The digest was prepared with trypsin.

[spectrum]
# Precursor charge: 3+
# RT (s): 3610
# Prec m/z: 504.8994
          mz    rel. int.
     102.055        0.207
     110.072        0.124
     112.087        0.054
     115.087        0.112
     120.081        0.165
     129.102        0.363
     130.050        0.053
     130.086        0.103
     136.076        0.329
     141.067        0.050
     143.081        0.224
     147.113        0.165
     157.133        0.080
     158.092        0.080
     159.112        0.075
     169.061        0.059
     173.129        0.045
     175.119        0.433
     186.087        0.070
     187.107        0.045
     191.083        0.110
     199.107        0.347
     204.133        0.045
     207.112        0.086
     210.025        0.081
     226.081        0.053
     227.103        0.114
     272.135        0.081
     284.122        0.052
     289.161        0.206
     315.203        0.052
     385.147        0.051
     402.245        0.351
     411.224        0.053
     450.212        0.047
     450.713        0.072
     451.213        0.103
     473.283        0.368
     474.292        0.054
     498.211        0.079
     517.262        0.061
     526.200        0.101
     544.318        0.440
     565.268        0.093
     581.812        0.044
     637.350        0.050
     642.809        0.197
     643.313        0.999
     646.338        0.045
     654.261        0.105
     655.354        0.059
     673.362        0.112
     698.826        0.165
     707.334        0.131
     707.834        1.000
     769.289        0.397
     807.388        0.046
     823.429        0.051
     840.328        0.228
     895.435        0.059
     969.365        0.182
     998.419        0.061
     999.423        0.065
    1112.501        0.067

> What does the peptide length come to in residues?
A total of 13 residues.

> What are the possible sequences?
(pyro)-QNYHQDAEAAINR, probability 99%

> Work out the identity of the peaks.
102.055: imm(E) | 110.072: imm(H) | 112.087: imm(R-NH3) | 136.076: imm(Y) | 158.092: y1-NH3 | 175.119: y1 | 226.081: b2 | 272.135: y2-NH3 | 289.161: y2 | 385.147: b6 2+ | 402.245: y3 | 473.283: y4 | 498.211: a4 | 526.200: b4 | 544.318: y5 | 654.261: b5 | 655.354: y6-H2O | 673.362: y6 | 769.289: b6 | 840.328: b7 | 969.365: b8